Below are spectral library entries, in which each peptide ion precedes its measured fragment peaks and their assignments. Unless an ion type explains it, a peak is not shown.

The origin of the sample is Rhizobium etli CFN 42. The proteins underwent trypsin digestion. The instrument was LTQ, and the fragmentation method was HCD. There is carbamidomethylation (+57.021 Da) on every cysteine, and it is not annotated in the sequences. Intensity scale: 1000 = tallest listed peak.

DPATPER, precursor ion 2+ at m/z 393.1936
141.103 : 100 <int(PA-CO)>
169.098 : 116 <int(PA)>
175.119 : 503 <y1>
185.093 : 614 <a2>
213.088 : 304 <b2>
266.114 : 133 <b3-H2O>
284.125 : 255 <b3>
326.675 : 198 <y6-H2O^2+>
335.681 : 197 <y6^2+>
384.188 : 173 <prec-H2O^2+>
401.215 : 935 <y3>
502.263 : 665 <y4>
555.290 : 274 <y5-H2O>
573.300 : 1000 <y5>
Conf.: very high